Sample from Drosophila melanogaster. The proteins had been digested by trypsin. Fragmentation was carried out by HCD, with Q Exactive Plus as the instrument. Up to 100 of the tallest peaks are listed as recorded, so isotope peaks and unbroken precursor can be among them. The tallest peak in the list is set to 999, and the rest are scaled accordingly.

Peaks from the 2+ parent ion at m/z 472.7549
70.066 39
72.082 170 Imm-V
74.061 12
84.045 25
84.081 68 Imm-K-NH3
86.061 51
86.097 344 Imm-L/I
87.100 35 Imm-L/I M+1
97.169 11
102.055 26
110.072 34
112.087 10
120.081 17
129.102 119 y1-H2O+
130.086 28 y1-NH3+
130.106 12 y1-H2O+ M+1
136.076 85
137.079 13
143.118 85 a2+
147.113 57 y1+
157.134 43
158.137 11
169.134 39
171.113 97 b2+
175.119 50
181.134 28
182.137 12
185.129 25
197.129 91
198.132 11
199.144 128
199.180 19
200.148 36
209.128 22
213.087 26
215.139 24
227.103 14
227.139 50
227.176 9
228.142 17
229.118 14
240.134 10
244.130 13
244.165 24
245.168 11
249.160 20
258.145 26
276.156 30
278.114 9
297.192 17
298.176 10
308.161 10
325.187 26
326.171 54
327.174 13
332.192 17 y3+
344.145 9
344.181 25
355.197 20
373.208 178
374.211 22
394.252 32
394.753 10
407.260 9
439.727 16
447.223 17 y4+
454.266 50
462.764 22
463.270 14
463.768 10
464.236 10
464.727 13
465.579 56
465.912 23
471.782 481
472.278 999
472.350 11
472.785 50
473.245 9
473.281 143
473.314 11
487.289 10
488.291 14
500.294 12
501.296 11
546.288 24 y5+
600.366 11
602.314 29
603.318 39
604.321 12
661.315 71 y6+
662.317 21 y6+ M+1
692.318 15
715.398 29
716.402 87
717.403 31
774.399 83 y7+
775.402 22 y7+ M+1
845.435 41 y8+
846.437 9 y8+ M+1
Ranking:
1. VAIDVDNAK: near certain, 99%
Calculated mass: 943.4975 Da
Precursor error: -2.3 ppm
Intensity explained: 26%
Cleavages seen: 7 of 8
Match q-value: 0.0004
Residues whose order the peaks leave open: N7-A8